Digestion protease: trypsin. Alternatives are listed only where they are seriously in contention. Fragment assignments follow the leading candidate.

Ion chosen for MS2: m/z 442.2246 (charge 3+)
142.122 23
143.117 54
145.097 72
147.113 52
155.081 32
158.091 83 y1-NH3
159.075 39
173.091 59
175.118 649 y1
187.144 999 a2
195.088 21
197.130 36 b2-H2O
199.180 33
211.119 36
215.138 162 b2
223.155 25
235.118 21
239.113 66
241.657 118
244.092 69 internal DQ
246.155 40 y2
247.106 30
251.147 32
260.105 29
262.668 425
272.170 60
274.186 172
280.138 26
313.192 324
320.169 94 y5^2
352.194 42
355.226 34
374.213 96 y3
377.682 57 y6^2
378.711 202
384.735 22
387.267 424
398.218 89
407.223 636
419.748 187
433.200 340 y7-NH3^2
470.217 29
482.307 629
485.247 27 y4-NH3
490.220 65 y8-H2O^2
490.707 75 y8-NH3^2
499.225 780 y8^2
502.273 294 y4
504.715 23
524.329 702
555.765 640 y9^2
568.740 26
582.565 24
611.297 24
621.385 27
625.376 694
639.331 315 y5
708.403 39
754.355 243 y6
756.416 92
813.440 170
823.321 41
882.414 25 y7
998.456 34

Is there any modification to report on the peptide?
Affirmative: deamidation on N6.

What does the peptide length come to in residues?
Length: 11 residues.

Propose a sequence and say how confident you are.
TLIDQN(+0.98)HQQAR
Match confidence: 99%

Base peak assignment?
m/z 187.144 = a2; the first 2 residues (TL), charge 1+, minus CO.

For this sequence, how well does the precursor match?
The error is -0.9 ppm, given a calculated m/z of 442.2250.